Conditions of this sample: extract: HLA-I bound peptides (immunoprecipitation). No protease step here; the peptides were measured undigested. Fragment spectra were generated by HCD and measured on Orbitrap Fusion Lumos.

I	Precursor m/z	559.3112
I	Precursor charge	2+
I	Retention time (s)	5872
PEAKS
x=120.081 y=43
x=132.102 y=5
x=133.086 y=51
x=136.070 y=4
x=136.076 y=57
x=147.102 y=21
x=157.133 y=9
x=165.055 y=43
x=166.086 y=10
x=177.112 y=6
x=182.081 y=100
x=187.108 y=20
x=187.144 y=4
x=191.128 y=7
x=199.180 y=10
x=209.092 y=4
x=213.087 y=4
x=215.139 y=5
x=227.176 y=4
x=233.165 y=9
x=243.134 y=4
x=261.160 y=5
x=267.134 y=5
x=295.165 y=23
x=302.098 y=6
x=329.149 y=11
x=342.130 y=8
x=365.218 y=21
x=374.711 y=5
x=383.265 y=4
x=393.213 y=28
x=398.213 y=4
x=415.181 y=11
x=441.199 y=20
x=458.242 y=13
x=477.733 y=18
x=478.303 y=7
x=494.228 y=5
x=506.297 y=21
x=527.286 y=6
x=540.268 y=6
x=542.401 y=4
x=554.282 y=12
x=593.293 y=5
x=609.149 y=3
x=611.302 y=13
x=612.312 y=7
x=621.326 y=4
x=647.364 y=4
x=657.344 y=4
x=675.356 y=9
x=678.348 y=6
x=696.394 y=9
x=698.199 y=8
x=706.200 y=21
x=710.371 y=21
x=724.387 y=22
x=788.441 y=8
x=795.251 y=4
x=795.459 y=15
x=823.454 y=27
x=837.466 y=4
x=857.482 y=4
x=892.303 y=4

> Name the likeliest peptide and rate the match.
1) VPDEVLGLIY, 0.99

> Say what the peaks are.
136.076 = immonium Y, 182.081 = y1, 295.165 = y2, 342.130 = internal PDE, 383.265 = internal VLGL, 441.199 = b4, 540.268 = b5, 554.282 = internal PDEVL, 611.302 = internal PDEVLG, 710.371 = b7, 795.459 = a8, 823.454 = b8